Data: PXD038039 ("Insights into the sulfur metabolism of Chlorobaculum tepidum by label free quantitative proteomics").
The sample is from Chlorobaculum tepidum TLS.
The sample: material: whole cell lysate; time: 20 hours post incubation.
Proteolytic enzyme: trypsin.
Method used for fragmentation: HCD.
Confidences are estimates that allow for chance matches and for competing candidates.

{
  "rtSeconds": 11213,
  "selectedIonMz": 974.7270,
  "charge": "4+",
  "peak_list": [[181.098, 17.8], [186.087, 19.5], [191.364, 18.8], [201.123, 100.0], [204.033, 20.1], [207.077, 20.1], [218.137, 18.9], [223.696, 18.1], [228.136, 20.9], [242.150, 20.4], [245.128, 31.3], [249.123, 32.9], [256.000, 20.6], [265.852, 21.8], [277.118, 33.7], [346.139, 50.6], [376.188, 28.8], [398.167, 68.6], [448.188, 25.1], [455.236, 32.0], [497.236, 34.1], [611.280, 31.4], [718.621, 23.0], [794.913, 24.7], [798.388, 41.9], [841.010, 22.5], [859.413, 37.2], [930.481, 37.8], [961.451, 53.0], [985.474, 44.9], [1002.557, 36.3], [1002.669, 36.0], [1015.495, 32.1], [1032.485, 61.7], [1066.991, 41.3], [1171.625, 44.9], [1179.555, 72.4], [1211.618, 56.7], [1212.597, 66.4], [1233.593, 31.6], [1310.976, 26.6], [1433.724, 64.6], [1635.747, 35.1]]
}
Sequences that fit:
1. SLFAGVAHFQLFDLFAPDGQVNENVFAYTNQHNGK (confidence 0.90)
Modified residues: none; Elemental formula: C179H255N47O52; Precursor mass error: +0.9 ppm; Intensity explained: 46%; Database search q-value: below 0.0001; From protein: Alpha-amylase family protein (CT0304, Q8KFM2); Position in protein: 728-762; Organism: Chlorobaculum tepidum; Measured neutral mass: 3894.879 Da; Residues whose order the peaks leave open: S1-L2, F3-F9, Q10-L11, F12-D13, L14-V21, N22-V25, T29-Q31, H32-K35
Fragment matches: b2 at 201.123, internal AGV at 228.136, internal LFD at 376.188, internal PDGQ at 398.167, y4 at 455.236, internal PDGQV at 497.236, internal PDGQVN at 611.280, y7 at 798.388, b9 at 930.481, y8 at 961.451, y9 at 1032.485, b11 at 1171.625, y10 at 1179.555, b13 at 1433.724, y14 at 1635.747